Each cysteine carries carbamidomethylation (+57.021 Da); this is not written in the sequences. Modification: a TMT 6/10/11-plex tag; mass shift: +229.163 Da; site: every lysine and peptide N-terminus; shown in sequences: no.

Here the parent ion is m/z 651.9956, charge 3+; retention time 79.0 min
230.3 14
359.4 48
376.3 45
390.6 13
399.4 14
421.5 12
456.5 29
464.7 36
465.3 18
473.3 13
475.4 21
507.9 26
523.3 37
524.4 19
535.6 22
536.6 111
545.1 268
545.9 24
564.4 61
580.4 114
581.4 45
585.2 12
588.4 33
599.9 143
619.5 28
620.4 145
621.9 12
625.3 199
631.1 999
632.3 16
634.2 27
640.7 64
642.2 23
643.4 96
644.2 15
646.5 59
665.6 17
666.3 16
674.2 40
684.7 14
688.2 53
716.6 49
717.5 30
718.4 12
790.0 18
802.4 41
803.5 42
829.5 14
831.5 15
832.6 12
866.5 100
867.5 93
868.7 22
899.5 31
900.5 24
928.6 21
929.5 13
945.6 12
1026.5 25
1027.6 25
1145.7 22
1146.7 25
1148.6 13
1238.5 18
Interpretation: LFNM[Oxidation]DCPNHGFK
Probability: 0.99
Mods: oxidation on M4
Matched intensity: 24%
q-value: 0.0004
Order taken from the database: L1-D5, P7-N8
Matched peaks:
545.1 → y7(2+)
580.4 → y3
536.6 → y7-NH3(2+)
866.5 → b5
716.6 → b10(2+)
581.4 → y3 isotope
376.3 → y1
523.3 → y2
464.7 → y6(2+)
619.5 → b8(2+)
1026.5 → b6
928.6 → y6
929.5 → y6 isotope

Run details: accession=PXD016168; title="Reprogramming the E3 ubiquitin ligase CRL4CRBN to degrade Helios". The sample was sourced from Homo sapiens. Conditions of this sample: run type: fraction series; strain: Jurkat; material: cells; health: T-cell acute lymphoblastic leukemia cell line; time: 4 hours; tmt channels: vehicle (DMSO) x3, ALV1 1 µM, ALV2 1 µM; fraction: 22. Proteins were proteolysed with trypsin. The measurements used Orbitrap Fusion Lumos as the mass spectrometer and CID for fragmentation. Fragments were measured at unit resolution, so match them within 0.5 m/z.